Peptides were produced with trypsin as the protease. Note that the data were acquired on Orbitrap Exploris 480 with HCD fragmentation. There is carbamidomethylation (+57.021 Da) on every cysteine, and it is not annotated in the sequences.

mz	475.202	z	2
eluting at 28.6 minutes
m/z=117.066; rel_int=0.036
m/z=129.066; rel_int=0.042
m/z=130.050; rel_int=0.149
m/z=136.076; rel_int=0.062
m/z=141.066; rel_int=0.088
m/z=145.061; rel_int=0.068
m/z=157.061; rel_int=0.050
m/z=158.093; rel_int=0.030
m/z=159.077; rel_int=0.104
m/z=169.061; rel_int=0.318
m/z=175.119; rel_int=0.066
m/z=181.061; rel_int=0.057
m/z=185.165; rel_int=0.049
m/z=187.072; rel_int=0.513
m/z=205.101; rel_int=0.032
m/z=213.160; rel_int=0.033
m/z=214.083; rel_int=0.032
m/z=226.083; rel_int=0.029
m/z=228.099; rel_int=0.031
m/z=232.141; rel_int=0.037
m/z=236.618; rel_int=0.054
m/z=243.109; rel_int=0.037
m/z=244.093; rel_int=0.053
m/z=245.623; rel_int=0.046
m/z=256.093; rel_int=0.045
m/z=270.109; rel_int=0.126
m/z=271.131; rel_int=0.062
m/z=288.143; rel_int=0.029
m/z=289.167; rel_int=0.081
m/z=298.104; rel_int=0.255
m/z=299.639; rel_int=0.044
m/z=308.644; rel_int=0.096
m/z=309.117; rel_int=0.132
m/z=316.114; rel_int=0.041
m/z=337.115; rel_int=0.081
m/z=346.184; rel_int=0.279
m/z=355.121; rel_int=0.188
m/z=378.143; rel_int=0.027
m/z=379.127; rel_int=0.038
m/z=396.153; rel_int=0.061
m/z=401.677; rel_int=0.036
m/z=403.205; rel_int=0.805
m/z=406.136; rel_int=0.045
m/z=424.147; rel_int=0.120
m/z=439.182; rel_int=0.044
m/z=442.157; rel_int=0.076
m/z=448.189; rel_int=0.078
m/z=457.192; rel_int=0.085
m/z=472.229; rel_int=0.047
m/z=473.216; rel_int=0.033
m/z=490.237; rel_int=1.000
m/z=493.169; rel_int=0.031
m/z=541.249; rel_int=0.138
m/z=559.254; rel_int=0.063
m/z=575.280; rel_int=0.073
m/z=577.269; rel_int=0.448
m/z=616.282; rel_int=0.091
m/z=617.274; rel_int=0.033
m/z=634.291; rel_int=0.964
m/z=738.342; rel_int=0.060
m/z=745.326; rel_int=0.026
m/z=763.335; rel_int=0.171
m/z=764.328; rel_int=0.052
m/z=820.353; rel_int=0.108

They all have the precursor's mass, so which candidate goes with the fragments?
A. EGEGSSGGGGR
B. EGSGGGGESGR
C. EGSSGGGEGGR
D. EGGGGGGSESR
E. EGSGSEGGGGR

A - EGEGSSGGGGR. Matched b and y ions by option: 12 for A, 5 for B, 6 for C, 5 for D and 8 for E.

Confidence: 0.99
What each peak is:
mz,ion
175.119,y1 +R
232.141,y2 +G
346.184,y4 +GG
403.205,y5 +G
490.237,y6 +S
245.623,y6 2+
577.269,y7 +S
634.291,y8 +G
763.335,y9 +E
820.353,y10 +G
187.072,b2 +EG
316.114,b3 +E
158.093,y1-NH3
472.229,y6-H2O
473.216,y6-NH3
236.618,y6-H2O 2+
559.254,y7-H2O
616.282,y8-H2O
308.644,y8-H2O 2+
745.326,y9-H2O
401.677,y10-H2O 2+
169.061,b2-H2O
298.104,b3-H2O
355.121,b4-H2O
442.157,b5-H2O
159.077,a2
117.066,internal-GS-CO
145.061,internal-GS
226.083,internal-GEG-H2O
244.093,internal-GEG